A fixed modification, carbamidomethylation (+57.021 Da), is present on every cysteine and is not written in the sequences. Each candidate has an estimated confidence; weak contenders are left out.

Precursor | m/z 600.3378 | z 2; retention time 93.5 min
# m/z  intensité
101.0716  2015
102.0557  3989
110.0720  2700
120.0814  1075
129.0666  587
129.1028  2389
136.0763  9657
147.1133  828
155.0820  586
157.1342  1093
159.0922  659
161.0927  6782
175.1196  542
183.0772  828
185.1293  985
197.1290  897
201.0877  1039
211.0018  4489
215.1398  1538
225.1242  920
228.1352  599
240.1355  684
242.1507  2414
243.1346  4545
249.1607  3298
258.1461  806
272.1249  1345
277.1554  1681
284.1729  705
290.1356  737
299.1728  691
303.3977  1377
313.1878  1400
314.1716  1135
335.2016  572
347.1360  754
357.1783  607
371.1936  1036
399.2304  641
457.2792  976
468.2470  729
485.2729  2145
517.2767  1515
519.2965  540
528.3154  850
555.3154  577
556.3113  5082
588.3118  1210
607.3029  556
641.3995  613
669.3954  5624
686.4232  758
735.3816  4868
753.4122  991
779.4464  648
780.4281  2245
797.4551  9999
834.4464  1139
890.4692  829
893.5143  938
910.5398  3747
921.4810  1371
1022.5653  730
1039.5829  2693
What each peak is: {"161.0927": "y(2) +AA", "290.1356": "y(3) +E", "258.1461": "b(2) +KE", "485.2729": "b(4) +NI", "556.3113": "b(5) +A", "669.3954": "b(6) +L", "335.2016": "b(6) 2+", "797.4551": "b(7) +Q", "399.2304": "b(7) 2+", "910.5398": "b(8) +L", "1039.5829": "b(9) +E", "272.1249": "y(3)-H2O", "240.1355": "b(2)-H2O", "468.2470": "b(4)-NH3", "779.4464": "b(7)-H2O", "780.4281": "b(7)-NH3", "893.5143": "b(8)-NH3", "1022.5653": "b(9)-NH3", "457.2792": "a(4)", "528.3154": "a(5)", "641.3995": "a(6)", "299.1728": "internal-NIA", "313.1878": "internal-ALQ", "314.1716": "internal-LEA", "357.1783": "internal-ENI", "371.1936": "internal-QLE", "101.0716": "Q immonium", "102.0557": "E immonium"}
Interpretation: KENIALQLEAA
Certainty: almost certain, 99%
Modifications: none | Chemical formula: C52H90N14O18 | Mass error: +4.4 ppm | Intensity explained: 50% | Backbone bonds with an ion: 7 of 10 | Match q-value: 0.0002 | From protein: ATP synthase subunit b, mitochondrial (ATPsynB, Q94516) | Protein positions: 161-171 | Species: Drosophila melanogaster | Neutral mass: 1198.661 Da | Cleavage: one end was not made by the enzyme | Stretches of unproven order: K1-E2, N3-I4

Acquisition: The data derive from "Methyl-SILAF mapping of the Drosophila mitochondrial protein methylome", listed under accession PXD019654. Sample source (organism): Drosophila melanogaster. Proteins were cut into peptides with trypsin. Acquired with HCD fragmentation.